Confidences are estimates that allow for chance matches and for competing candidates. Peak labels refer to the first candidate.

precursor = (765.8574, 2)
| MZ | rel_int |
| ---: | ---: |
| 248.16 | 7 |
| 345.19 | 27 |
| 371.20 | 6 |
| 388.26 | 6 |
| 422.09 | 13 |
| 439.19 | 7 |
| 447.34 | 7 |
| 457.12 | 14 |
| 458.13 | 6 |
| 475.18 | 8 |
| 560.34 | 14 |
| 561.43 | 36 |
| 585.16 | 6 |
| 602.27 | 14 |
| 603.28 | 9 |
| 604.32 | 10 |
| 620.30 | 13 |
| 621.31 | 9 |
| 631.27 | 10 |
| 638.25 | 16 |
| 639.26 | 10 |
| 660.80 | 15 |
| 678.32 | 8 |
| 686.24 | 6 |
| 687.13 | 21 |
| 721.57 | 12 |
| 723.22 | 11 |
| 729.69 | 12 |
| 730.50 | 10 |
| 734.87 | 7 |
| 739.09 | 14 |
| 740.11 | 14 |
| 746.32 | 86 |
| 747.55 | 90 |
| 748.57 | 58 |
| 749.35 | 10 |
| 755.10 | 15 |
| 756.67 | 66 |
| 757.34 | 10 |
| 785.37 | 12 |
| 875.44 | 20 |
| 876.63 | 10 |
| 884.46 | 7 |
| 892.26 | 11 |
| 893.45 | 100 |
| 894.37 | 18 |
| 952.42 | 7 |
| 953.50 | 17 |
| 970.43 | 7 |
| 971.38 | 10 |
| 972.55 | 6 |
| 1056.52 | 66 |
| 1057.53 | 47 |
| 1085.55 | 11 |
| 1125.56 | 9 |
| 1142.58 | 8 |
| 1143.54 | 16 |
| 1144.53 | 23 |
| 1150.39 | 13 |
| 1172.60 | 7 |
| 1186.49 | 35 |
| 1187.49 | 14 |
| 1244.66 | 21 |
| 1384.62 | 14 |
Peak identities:
  248.16 y2
  345.19 y3
  560.34 y5
  631.27 y6
  746.32 y7
  893.45 y8
  1056.52 y9
  1143.54 y10
  1244.66 y11
  388.26 b4
  475.18 b5
  638.25 b6
  785.37 b7
  971.38 b9
  1085.55 b10
  1186.49 b11
  1384.62 b13
  875.44 y8-H2O
  1125.56 y10-H2O
  371.20 b4-NH3
  457.12 b5-H2O
  620.30 b6-H2O
  953.50 b9-H2O
  756.67 prec-H2O 2+
  876.63 y8-H2O M+1
  894.37 y8 M+1
  972.55 b9 M+1
  1057.53 y9 M+1
  1187.49 b11 M+1
Peptide matches:
1) ASQTSYFN[+0.9840]ANTPTK (prob. 55%)
2) ASQTSYFNAN[+0.9840]TPTK (prob. 45%)
Localization is not certain.
Taxon: Bacillus subtilis
Neutral mass: 1529.700 Da

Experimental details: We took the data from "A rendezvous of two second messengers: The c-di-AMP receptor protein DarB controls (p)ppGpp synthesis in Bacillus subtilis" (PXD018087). Sample: Bacillus subtilis subsp. subtilis str. 168. Experimental condition: strain: 168; material: affinity pull-down eluate; extract: SDS-PAGE gel band, in-gel trypsin digest. Cleavage enzyme: trypsin. Ion dissociation was performed by CID. Expect fragment mass errors of up to 0.5 m/z.